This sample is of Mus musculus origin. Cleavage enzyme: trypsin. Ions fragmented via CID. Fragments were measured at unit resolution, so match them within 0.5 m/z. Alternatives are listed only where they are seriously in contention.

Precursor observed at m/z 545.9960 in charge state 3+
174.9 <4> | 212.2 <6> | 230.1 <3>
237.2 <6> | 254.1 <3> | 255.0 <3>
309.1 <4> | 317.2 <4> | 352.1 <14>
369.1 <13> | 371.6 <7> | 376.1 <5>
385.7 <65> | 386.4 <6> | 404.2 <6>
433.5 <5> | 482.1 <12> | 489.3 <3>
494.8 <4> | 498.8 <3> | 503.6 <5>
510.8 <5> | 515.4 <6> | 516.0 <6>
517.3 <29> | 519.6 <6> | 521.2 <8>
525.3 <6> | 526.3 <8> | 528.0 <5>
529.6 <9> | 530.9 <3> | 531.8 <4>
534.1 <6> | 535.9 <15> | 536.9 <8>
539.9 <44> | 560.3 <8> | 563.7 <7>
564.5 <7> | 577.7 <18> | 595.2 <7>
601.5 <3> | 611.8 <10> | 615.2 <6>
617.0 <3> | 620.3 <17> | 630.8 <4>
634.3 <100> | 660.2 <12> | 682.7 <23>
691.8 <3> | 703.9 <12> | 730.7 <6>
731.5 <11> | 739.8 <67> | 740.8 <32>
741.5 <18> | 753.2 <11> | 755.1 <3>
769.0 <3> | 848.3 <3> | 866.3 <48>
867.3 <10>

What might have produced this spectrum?
[TMT6plex]-SSLPRPSSILPPR
Estimated confidence: 99%
Lower-ranked matches: nothing close

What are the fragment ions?
y1 = 174.9, y2-H2O = 254.1, b1 = 317.2, y3-NH3 = 352.1, y3 = 369.1, b5++ or y7++ = 385.7, b2 = 404.2, y4 = 482.1, b3 = 517.3, b8++ = 521.2, prec-H2O+++ = 539.9, y10++ = 560.3, b9++ = 577.7, y5 = 595.2, y11++ = 617.0, b10++ = 634.3, y12++ = 660.2, b11++ = 682.7, b12++ = 731.5, y8 = 866.3

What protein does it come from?
Microtubule-associated protein 2 (Map2, P20357), residues 1544 to 1556.

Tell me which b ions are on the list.
b1, b2, b3, b8, b9, b10, b11 and b12.